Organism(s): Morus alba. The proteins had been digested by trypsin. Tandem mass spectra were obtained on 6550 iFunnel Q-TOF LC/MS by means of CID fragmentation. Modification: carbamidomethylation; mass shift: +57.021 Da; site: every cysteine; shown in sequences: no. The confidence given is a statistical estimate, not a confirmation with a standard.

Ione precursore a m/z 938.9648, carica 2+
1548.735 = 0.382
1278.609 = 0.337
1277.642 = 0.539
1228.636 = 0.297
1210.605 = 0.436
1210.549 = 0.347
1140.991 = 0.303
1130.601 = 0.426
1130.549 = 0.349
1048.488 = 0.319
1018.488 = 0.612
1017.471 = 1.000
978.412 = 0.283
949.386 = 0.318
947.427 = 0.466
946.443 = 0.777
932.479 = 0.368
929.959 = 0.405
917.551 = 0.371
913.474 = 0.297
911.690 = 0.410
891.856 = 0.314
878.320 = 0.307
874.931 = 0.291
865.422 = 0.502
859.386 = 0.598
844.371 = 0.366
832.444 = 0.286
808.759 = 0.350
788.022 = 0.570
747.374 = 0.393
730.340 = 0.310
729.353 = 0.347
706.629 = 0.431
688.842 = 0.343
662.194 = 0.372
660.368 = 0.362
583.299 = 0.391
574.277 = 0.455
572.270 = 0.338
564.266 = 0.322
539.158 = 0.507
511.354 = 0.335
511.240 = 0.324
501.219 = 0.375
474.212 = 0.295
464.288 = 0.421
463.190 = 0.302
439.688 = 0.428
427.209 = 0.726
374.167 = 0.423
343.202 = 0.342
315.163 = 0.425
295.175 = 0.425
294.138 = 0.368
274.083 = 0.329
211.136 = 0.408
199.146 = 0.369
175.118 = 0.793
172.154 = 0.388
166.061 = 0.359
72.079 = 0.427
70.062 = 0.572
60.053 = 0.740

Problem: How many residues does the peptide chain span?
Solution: 18 residues in total.

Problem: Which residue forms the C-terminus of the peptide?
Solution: R (arginine).

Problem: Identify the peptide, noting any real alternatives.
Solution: GASIGDVFIASDVAFHDR [99%]

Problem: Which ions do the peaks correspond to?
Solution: {"y1": 175.118, "y3": 427.209, "y4": 574.277, "y8": 946.443, "y9": 1017.471, "y10": 1130.549, "y11": 1277.642, "y12++": 688.842, "y14": 1548.735, "y16++": 874.931, "b8": 747.374, "b8-H2O": 729.353, "b10-H2O": 913.474, "p-H2O++": 929.959, "Imm-V": 72.079}

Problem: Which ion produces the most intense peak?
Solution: m/z 1017.471 represents y9, namely the last 9 residues (ASDVAFHDR), charge 1+.

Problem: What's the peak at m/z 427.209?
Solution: m/z 427.209, ion y3, the last 3 residues (HDR), charge 1+.

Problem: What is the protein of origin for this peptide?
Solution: 5'-methylthioadenosine/S-adenosylhomocysteine nucleosidase 2 (L484_003229, W9R224, Morus notabilis), residues 123 to 140.

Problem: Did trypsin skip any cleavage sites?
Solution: No.